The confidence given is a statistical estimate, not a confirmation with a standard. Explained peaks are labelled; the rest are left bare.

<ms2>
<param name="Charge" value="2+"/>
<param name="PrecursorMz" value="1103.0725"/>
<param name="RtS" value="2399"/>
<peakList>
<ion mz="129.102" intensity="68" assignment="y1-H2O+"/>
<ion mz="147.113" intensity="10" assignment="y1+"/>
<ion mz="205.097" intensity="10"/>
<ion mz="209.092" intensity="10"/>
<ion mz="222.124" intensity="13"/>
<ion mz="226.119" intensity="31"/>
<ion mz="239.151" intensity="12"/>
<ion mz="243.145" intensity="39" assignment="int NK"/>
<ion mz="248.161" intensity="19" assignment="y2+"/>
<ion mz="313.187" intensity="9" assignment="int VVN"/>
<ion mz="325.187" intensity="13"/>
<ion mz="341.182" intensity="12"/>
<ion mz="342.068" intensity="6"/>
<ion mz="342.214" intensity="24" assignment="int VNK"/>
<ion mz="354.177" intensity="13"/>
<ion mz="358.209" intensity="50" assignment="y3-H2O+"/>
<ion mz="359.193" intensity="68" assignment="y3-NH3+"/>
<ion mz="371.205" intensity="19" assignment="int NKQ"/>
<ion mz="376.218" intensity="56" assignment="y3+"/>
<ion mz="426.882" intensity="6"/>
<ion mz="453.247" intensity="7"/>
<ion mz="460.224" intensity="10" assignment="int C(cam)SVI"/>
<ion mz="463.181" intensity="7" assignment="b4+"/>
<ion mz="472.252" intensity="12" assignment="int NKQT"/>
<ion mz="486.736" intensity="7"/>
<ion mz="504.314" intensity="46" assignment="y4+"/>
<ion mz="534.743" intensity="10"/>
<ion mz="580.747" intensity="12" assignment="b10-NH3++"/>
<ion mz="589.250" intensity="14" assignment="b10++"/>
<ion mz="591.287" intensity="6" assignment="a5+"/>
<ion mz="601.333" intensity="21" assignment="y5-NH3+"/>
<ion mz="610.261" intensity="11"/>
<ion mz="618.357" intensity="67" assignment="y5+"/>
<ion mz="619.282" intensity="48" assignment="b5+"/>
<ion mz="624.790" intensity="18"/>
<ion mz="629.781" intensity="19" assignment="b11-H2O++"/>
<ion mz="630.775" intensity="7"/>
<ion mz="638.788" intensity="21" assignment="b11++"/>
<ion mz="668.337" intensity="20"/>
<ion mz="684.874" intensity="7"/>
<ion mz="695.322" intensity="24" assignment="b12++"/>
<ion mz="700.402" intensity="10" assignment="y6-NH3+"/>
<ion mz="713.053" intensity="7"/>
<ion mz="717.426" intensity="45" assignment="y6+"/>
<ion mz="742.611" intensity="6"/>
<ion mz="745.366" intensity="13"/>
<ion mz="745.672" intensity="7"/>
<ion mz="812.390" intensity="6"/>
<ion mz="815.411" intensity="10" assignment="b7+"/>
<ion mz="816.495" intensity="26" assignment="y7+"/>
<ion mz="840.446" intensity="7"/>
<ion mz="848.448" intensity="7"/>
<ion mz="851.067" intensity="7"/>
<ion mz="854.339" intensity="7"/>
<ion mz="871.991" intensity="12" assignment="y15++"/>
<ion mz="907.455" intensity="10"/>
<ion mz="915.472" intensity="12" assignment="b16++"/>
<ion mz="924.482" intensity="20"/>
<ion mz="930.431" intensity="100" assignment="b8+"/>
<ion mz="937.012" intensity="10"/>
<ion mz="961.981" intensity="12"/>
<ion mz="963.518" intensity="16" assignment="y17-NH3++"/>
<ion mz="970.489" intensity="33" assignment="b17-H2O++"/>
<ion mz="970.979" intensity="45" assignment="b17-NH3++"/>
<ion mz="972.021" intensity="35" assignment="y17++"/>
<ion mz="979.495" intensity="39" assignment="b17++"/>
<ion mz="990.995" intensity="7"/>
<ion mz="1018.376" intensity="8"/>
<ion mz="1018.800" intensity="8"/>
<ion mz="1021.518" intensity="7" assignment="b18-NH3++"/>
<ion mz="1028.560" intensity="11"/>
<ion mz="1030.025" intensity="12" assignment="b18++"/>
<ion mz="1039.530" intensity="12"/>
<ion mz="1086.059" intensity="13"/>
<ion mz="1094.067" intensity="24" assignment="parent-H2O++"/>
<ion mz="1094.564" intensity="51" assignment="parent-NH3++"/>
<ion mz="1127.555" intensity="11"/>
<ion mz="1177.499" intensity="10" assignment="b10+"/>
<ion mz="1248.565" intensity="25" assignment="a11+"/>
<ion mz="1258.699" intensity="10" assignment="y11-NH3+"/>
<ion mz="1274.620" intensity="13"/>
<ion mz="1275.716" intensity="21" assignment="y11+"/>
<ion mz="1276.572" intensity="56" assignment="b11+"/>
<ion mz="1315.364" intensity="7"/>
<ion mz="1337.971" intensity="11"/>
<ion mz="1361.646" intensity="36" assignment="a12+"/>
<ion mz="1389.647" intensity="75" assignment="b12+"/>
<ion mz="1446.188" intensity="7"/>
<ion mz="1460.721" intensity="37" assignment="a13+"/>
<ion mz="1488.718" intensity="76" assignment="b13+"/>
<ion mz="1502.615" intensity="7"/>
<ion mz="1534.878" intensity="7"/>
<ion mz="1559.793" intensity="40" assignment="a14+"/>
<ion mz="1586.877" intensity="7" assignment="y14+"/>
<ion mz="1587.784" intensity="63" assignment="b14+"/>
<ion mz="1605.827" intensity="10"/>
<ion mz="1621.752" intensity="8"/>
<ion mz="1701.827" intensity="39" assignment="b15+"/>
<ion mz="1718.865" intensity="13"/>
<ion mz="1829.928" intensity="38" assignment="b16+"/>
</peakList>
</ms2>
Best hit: FDAERPVDC(cam)SVIVVNKQTK
Certainty: almost certain, 99%
Not ruled out: -
Molecular formula: C95H157N27O31S | Matched intensity: 78% | Backbone bonds with an ion: 14 of 18 | Organism: Homo sapiens | Measured neutral mass: 2204.130 Da | Stretches of unproven order: F1-D2, A3-E4, P6-V7, C9-S10

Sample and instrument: Species of origin: Homo sapiens. Experimental condition: clinical group: histologically normal; time: fetal; material: ovary; extract: basic reversed-phase peptide fractionation; method: basic reversed-phase fractionation, LTQ Orbitrap Elite; fraction: 06. The enzyme used for digestion was trypsin. Dissociation method: HCD.